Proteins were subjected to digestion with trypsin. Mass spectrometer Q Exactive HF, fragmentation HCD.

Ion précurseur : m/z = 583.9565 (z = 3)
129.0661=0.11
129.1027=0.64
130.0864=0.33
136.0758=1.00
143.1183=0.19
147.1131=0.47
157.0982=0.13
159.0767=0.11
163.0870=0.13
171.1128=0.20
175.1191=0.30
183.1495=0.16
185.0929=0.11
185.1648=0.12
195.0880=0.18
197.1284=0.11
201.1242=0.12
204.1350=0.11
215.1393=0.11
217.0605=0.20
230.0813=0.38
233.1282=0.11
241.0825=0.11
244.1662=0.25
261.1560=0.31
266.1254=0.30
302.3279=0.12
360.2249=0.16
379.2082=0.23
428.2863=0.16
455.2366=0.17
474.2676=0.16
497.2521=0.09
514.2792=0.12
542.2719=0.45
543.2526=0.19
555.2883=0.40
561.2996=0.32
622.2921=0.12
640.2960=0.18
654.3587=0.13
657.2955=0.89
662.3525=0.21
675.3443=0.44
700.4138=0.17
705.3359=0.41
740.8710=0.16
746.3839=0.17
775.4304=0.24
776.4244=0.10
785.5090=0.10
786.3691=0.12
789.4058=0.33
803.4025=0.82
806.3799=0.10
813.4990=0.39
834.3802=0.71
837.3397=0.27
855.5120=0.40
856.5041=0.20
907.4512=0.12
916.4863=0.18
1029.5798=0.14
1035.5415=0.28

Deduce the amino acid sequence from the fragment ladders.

Given a precursor m/z of 583.9565 and a charge of 3+, the neutral mass equals 1748.848 Da.

Stepping through the y ions from the C-terminus, beginning from water plus a proton (19.018):
y1 147.1131: +128.0953 = K
y2 204.1350: +57.0219 = G
y3 261.1560: +57.0210 = G
y4 360.2249: +99.0689 = V
y5 474.2676: +114.0427 = N
y6 561.2996: +87.0320 = S
y7 675.3443: +114.0447 = N
y8 746.3839: +71.0396 = A
y9 803.4025: +57.0186 = G
y10 916.4863: +113.0838 = L/I
Last y -> MH+ (whole peptide): 833.37 = a gap that this step does not resolve

In the b series, reading runs from the N-terminus and begins at a proton (1.007):
b2 195.0880: +194.0807 = a gap that could be G + H
b3 266.1254: +71.0374 = A
b4 379.2082: +113.0828 = L/I
b5 542.2719: +163.0637 = Y
b6 705.3359: +163.0640 = Y
b7 834.3802: +129.0443 = E

Reading, N- to C-terminus: <194.0807>ALYYELGANSNVGGK (unresolved stretches are given as masses). Leu and Ile weigh the same, so both are written L.

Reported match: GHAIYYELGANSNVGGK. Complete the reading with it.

194.0807: GH, 194.080 by calculation
Calculated mass 1748.848 Da; observed 1748.848 Da.

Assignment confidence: very high, 99%
Fragment matches: 129.0661 (int GA), 129.1027 (y1-H2O), 130.0864 (y1-NH3), 136.0758 (imm(Y)), 143.1183 (int LG-CO), 147.1131 (y1), 157.0982 (int VG), 171.1128 (int LG), 195.0880 (b2), 204.1350 (y2), 261.1560 (y3), 266.1254 (b3), 360.2249 (y4), 379.2082 (b4), 474.2676 (y5), 514.2792 (a5), 542.2719 (b5), 561.2996 (y6), 675.3443 (y7), 705.3359 (b6), 746.3839 (y8), 786.3691 (y9-NH3), 803.4025 (y9), 806.3799 (a7), 834.3802 (b7), 916.4863 (y10)